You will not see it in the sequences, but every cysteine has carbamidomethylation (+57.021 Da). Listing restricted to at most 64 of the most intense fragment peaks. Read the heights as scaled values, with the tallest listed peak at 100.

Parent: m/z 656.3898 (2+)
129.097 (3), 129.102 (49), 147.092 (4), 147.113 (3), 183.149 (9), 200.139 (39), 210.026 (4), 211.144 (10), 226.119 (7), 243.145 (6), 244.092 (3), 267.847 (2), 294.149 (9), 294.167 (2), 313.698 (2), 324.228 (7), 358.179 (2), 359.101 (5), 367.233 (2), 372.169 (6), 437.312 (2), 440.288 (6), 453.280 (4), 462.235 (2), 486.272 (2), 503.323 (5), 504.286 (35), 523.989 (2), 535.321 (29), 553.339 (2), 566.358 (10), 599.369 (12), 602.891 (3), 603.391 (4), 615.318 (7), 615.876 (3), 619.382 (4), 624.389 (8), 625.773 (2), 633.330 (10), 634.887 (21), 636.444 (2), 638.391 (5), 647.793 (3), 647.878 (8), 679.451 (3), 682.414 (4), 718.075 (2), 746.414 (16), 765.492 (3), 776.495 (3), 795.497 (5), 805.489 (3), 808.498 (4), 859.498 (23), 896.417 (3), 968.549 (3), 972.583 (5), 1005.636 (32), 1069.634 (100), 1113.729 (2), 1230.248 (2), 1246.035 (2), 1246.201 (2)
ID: [+43.0058]-AKPILLEPIM[+15.9949]K
Assignment confidence: 85%
Competing matches: none close
Calculated monoisotopic mass: 1310.7632 Da
Share of listed intensity explained: 74%
Cleavages seen: 9 of 10
Protein: Elongation factor G (fusA, Q3ZZM6)
Fragment assignments: 129.102: y1-H2O; 147.113: y1; 183.149: internal PI-CO; 211.144: internal PI; 226.119: b2-NH3; 243.145: b2; 294.149: y2; 324.228: internal PIL; 358.179: internal PIM[+15.9949]; 437.312: internal PILL; 440.288: y4-CH4SO; 453.280: b4; 486.272: y4-H2O; 503.323: y9-CH4SO++; 504.286: y4; 535.321: y9++; 566.358: internal PILLE; 599.369: y10++; 615.318: y5-H2O; 624.389: prec-CH4SO++; 633.330: y5; 647.878: prec-NH3++; 679.451: b6; 682.414: y6-CH4SO; 746.414: y6; 795.497: y7-CH4SO; 808.498: b7; 859.498: y7; 972.583: y8; 1005.636: y9-CH4SO; 1069.634: y9

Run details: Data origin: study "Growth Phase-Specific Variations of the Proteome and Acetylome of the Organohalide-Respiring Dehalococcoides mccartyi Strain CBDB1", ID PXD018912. The sample comes from Dehalococcoides mccartyi CBDB1. Sample conditions: strain: CBDB1; material: cells; medium: carbonate-buffered synthetic medium with acetate, hydrogen and 1,2,3-trichlorobenzene. The proteins were cleaved with trypsin.